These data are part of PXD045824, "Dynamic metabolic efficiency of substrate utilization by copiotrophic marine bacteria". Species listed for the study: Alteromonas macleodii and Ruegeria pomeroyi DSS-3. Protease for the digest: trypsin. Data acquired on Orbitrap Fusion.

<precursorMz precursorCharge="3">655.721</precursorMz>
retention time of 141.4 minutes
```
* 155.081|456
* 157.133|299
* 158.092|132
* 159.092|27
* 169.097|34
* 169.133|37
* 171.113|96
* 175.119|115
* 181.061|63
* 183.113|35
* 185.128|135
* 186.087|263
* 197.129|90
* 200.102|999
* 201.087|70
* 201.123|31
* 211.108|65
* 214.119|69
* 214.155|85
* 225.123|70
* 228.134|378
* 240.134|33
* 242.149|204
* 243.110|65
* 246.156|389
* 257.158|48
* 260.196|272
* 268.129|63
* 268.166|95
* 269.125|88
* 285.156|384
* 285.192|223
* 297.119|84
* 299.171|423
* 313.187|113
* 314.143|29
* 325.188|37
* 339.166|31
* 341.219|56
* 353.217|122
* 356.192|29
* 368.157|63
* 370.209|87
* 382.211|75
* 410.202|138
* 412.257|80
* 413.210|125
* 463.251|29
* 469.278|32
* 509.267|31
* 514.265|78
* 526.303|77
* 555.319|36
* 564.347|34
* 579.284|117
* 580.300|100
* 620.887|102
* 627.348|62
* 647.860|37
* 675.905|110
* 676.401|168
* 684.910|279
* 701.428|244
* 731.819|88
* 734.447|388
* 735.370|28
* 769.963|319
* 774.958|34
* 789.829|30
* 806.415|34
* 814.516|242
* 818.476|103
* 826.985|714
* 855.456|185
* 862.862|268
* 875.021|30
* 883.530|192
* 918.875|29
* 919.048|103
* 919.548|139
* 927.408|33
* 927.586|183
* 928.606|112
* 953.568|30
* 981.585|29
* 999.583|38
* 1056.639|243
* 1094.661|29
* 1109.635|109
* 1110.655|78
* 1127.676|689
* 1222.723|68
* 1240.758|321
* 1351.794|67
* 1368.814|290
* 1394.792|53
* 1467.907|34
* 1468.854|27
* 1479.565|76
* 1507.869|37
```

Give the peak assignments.
260.196 -> y2, 701.428 -> y6, 814.516 -> y7, 927.586 -> y8, 1056.639 -> y9, 1127.676 -> y10, 564.347 -> y10++, 1240.758 -> y11, 620.887 -> y11++, 1368.814 -> y12, 684.910 -> y12++, 734.447 -> y13++, 769.963 -> y14++, 826.985 -> y15++, 883.530 -> y16++, 919.048 -> y17++, 200.102 -> b3, 313.187 -> b4, 1110.655 -> y10-NH3, 1351.794 -> y12-NH3, 675.905 -> y12-H2O++, 676.401 -> y12-NH3++, 818.476 -> y15-NH3++, 875.021 -> y16-NH3++, 410.202 -> b5-NH3, 285.192 -> a4, 157.133 -> AL-CO internal, 158.092 -> NA-CO internal, 171.113 -> AV internal, 185.128 -> AL internal, 186.087 -> NA internal, 201.087 -> AE internal, 214.155 -> QI-CO internal, 228.134 -> LN internal, 242.149 -> QI internal, 285.156 -> NAV internal, 299.171 -> ALN internal, 341.219 -> VQI internal, 370.209 -> AALN internal, 412.257 -> AVQI internal, 919.548 -> y17++ iso1

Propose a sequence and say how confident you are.
- GAALNAVQIAELLGREVLK, 0.99

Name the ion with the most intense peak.
The ion b3 gives the peak at m/z 200.102; it corresponds to the first 3 residues (GAA), charge 1+.